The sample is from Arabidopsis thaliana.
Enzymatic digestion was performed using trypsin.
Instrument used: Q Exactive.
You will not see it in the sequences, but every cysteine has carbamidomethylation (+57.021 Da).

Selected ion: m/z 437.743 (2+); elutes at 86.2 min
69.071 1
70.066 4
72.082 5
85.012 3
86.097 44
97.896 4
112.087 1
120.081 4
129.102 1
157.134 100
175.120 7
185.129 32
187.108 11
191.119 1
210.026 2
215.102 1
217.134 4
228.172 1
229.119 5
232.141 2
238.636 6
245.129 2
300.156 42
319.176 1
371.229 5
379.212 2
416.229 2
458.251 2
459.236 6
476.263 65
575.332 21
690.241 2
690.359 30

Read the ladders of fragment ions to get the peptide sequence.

The precursor is at m/z 437.743, its charge is 2+, and its neutral mass is 873.471 Da.

y series, read from the C-terminus, starting from water plus a proton (19.018):
y1 175.120: +156.102 = R
y2 232.141: +57.021 = G
y3 379.212: +147.071 = F
y4 476.263: +97.051 = P
y5 575.332: +99.069 = V
y6 690.359: +115.027 = D
Remainder from the last y ion to MH+: 184.12 = a gap consistent with A + L/I

b ions: N-terminus first, starting mass one proton (1.007):
b2 185.129: +184.122 = a gap consistent with A + L/I
b3 300.156: +115.027 = D

Partial sequence: <184.122>DVPFGR.

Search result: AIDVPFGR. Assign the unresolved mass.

184.122 Da is AI, whose residues add up to 184.121.
Peptide mass: 873.471 Da (calculated).

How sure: 0.99
Interpreted peaks: 70.066 Imm-P; 72.082 Imm-V; 86.097 Imm-L/I; 112.087 Imm-R-NH3; 120.081 Imm-F; 157.134 a2; 175.120 y1; 185.129 b2; 187.108 internal DV-CO; 215.102 internal DV; 217.134 internal PF-CO; 229.119 internal ID; 232.141 y2; 238.636 y4++; 245.129 internal PF; 300.156 b3; 379.212 y3; 458.251 y4-H2O; 459.236 y4-NH3; 476.263 y4; 575.332 y5; 690.359 y6